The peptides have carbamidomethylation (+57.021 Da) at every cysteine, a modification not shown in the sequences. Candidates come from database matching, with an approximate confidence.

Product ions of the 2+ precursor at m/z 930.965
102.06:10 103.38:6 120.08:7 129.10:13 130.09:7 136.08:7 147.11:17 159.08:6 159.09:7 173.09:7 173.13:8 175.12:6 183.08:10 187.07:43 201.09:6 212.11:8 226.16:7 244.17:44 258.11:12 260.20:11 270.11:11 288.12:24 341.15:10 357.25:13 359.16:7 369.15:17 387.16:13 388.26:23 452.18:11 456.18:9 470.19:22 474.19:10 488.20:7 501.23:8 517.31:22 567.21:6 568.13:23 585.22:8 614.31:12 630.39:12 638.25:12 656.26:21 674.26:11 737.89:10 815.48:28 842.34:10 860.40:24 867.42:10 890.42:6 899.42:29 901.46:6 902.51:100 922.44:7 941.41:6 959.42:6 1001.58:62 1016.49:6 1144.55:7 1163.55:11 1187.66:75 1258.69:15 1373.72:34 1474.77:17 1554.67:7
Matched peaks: a1 = 102.06, y1-H2O = 129.10, y1-NH3 = 130.09, y1 = 147.11, int(GE-CO) = 159.08, Imm-W = 159.09, a2 = 173.09, b2-H2O = 183.08, int(GE) = 187.07, b2 = 201.09, b3 = 258.11, y2 = 260.20, int(GET-H2O) = 270.11, int(GET) = 288.12, a4 = 359.16, b4-H2O = 369.15, b4 = 387.16, y4 = 388.26, b5-H2O = 470.19, b5 = 488.20, y5 = 517.31, b6-H2O = 585.22, y6 = 630.39, b7-H2O = 656.26, b7 = 674.26, y14(2+) = 737.89, y8 = 815.48, b8-H2O = 842.34, y9 = 902.51, precursor-NH3(2+) = 922.44, b9-H2O = 941.41, b9 = 959.42, y10 = 1001.58, y11 = 1187.66, y12 = 1258.69, y13 = 1373.72, y14 = 1474.77
Possible peptides:
1. EAGETN[Deamidated]AWVSGQIEGALK (99%)
Theoretical neutral mass: 1859.8901 Da
Explained intensity: 70%
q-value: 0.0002
Source protein: Triosephosphate isomerase (tpiA, A0AAW9K5N2)
Position in protein: 135-152
Order not shown by the fragments: E1-A2, G11-Q12, G15-A16

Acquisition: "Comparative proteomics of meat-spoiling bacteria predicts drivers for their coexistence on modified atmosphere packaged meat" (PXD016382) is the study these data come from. Sample conditions: material: bacterial cells; medium: meat simulation medium; time: exponential growth phase. Digestion enzyme: trypsin. Mass spectrometer Q Exactive HF-X, fragmentation HCD.